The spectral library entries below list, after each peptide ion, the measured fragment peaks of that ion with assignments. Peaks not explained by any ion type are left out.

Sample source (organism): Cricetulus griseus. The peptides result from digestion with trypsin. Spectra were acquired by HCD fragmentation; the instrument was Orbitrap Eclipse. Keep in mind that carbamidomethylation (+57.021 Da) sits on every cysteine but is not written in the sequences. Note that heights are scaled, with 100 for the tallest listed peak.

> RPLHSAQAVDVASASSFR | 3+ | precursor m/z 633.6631
(171.112, 19%) = internal AV
(395.718, 65%) = b7^2
(431.238, 81%) = b8^2
(496.248, 20%) = y4
(538.284, 100%) = b10^2
(567.286, 15%) = y5
(654.318, 56%) = y6
(662.375, 15%) = b6
(725.356, 87%) = y7
(824.424, 32%) = y8
(939.451, 55%) = y9
(1021.494, 15%) = y10-17
(1038.509, 14%) = y10
Estimated probability: 99%

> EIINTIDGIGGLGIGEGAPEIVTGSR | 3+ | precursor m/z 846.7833
(215.139, 13%) = a2
(216.098, 8%) = internal NT
(227.102, 7%) = internal PE
(228.135, 7%) = internal IN
(243.134, 13%) = b2
(244.093, 14%) = internal GEG
(285.156, 6%) = internal GIGG
(315.130, 9%) = internal GEGA
(319.172, 7%) = y3
(420.219, 11%) = y4
(429.737, 27%) = y8^2
(519.286, 9%) = y5
(553.293, 8%) = b5-18
(632.369, 14%) = y6
(666.383, 7%) = b6-18
(838.419, 12%) = b8-18
(856.440, 7%) = b8
(858.467, 100%) = y8
(929.501, 11%) = y9
(951.508, 9%) = b9-18
(986.525, 41%) = y10
(1009.506, 8%) = b10-17
(1115.572, 12%) = y11
(1172.583, 52%) = y12
(1253.679, 12%) = b13
Estimated probability: 99%

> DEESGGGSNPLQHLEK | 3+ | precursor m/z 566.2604
(217.081, 100%) = a2
(245.076, 80%) = b2
(374.122, 14%) = b3
(432.751, 17%) = y7^2
(526.300, 25%) = y4
(590.313, 21%) = y11^2
(618.821, 20%) = y12^2
(637.332, 9%) = y5-17
(662.330, 23%) = y13^2
(717.852, 14%) = y14-18^2
(718.359, 17%) = y14-18^2 M+1
(726.861, 11%) = y14^2
(767.433, 12%) = y6
(864.490, 76%) = y7
(978.523, 10%) = y8
Estimated probability: 99%

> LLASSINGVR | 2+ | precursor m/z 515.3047
(173.128, 6%) = internal SI-28
(175.119, 14%) = y1
(183.113, 6%) = internal SI-18
(199.180, 44%) = a2
(200.139, 39%) = internal IN-28
(201.124, 8%) = internal SI
(227.176, 26%) = b2
(228.134, 14%) = internal IN
(315.168, 5%) = internal SIN
(645.370, 9%) = y6
(732.394, 23%) = y7
(803.445, 100%) = y8
(916.525, 10%) = y9
Estimated probability: 99%